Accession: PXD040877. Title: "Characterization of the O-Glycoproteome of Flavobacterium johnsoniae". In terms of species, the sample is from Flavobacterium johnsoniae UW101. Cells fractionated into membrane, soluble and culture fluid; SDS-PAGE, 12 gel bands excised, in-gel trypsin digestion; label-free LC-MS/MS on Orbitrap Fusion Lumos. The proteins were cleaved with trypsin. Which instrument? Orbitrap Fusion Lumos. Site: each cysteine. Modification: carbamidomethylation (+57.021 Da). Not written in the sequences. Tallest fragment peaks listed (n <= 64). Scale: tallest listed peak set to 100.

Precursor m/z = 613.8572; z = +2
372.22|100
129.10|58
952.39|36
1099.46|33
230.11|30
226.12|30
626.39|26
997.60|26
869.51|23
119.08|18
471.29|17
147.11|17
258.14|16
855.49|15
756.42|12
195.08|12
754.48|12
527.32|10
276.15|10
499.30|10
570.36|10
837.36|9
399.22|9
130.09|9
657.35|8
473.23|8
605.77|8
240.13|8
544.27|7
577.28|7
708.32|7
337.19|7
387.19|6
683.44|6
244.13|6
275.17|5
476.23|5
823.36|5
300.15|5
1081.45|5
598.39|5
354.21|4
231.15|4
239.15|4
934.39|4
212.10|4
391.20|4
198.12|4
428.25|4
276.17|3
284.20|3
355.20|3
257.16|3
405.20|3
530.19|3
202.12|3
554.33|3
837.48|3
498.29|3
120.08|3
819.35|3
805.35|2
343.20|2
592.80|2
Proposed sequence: TQKDAIVVPQK, high
Modified residues: none | Molecular formula: C54H95N15O17 | Precursor error: -2.6 ppm | Explained intensity: 65% | Bond coverage: 9 of 10 | From protein: Efflux transporter, RND family, MFP subunit (Fjoh_0906, A5FLI1) | Protein's organism: Flavobacterium johnsoniae | Precursor neutral mass: 1225.700 Da
What each peak is:
  372.22 y3
  129.10 y1-H2O
  230.11 b2
  226.12 int. PQ
  997.60 y9
  869.51 y8
  471.29 y4
  147.11 y1
  258.14 y2-NH3
  855.49 b8
  756.42 b7
  754.48 y7
  499.30 y9²⁺
  570.36 y5
  399.22 int. DAIV
  130.09 y1-NH3
  657.35 b6
  473.23 b4
  544.27 b5
  683.44 y6
  244.13 int. KD
  275.17 y2
  300.15 int. DAI
  354.21 y3-H2O
  212.10 b2-H2O
  198.12 int. PQ-CO
  428.25 b8²⁺
  284.20 int. AIV
  355.20 y3-NH3
  257.16 y2-H2O
  202.12 a2
  554.33 y10-H2O²⁺
  837.48 b8-H2O
Probably co-isolated: KFDEMTAEEK (2+, m/z 614.28): y2 276.15, b2 276.17, b3 391.20, y3 405.20, y4 476.23, y5 577.28, y6 708.32, b7 823.36, y7 837.36, y8 952.39, b9 1081.45, y9 1099.46